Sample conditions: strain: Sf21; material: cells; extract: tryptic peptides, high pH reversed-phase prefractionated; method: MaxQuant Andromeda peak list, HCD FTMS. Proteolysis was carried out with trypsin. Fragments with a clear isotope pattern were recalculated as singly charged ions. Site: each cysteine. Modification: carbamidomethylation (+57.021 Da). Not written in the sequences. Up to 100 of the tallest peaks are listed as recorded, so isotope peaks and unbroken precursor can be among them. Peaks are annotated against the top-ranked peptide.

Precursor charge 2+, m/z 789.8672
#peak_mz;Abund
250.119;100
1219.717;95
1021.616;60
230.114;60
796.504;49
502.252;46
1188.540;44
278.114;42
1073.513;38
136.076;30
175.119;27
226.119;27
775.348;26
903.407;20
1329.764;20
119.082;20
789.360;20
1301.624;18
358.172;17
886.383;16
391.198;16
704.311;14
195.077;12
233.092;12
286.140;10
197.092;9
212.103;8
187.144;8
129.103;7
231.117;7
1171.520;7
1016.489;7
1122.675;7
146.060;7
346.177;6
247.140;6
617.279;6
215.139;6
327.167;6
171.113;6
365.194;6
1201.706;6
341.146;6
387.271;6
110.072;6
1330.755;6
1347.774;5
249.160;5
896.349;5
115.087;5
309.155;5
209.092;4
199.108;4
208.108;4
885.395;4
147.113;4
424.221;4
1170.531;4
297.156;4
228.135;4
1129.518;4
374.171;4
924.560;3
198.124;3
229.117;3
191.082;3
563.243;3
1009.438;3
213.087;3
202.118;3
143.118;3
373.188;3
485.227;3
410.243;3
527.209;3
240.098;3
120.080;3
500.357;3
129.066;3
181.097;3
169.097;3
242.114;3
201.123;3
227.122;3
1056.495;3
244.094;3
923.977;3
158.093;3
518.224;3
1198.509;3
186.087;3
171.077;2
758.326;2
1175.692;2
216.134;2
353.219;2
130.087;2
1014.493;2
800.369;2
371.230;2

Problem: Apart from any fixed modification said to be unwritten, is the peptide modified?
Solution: Yes. Present: oxidation to kynurenine on W12.

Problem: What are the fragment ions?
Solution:
175.119 y1 +R
365.194 y2 +W(+3.99)
502.252 y3 +H
617.279 y4 +D
704.311 y5 +S
775.348 y6 +A
903.407 y7 +Q
1016.489 y8 +L
1073.513 y9 +G
1188.540 y10 +D
1301.624 y11 +I
278.114 b2 +NY
391.198 b3 +I
563.243 b5 +DG
158.093 y1-NH3
485.227 y3-NH3
758.326 y6-NH3
885.395 y7-H2O
886.383 y7-NH3
1056.495 y9-NH3
1170.531 y10-H2O
1171.520 y10-NH3
373.188 b3-H2O
374.171 b3-NH3
250.119 a2
143.118 int. GL-CO
171.113 int. GL
201.123 int. ID-CO
229.117 int. ID
286.140 int. IDG
110.072 Imm-H
136.076 Imm-Y

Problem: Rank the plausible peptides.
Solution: NYIDGLQASDHW(+3.99)R
Conf.: very likely
Other possibilities: none

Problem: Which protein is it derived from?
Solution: Guanine nucleotide-binding protein-like 1 (SFRICE_004050, A0A2H1VFX0, Spodoptera frugiperda), residues 130 to 142 (other genes whose proteins hold it: 1).

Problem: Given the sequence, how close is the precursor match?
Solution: Calculated m/z: 789.8684; error: -1.5 ppm.

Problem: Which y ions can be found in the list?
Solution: y1, y2, y3, y4, y5, y6, y7, y8, y9, y10 and y11.